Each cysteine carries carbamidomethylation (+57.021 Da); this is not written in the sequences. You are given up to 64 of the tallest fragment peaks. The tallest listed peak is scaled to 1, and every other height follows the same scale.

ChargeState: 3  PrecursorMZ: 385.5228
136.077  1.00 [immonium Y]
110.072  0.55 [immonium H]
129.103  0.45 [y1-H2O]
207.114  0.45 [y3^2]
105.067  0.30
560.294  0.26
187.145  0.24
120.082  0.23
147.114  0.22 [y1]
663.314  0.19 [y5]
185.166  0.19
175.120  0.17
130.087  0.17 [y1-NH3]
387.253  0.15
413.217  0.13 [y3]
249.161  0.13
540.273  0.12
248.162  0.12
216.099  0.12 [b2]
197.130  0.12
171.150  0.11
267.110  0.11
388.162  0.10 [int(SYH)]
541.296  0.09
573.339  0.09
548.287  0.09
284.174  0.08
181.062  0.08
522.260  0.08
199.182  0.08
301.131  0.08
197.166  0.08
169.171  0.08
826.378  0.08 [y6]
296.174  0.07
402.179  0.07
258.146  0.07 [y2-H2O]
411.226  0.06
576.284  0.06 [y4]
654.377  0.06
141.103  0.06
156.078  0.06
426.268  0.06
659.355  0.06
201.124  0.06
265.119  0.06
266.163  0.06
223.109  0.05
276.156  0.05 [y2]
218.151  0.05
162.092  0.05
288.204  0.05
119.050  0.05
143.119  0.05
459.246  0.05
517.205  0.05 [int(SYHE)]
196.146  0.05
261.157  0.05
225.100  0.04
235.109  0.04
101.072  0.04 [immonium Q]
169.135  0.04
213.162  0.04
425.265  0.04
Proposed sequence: SQLYSYHEK (0.99)
Modified residues: none; Matched intensity: 46%; Backbone bonds with an ion: 7 of 8; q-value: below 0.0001; Protein match: Hsp70 family chaperone (LHS1, A0A1D8PGU0); Measured neutral mass: 1153.547 Da

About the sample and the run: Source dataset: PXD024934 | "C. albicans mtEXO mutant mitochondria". The sample comes from Candida albicans. Sample conditions: material: isolated mitochondria; extract: FASP trypsin digest. enzyme=trypsin. Spectra were recorded on LTQ Orbitrap Elite using HCD fragmentation.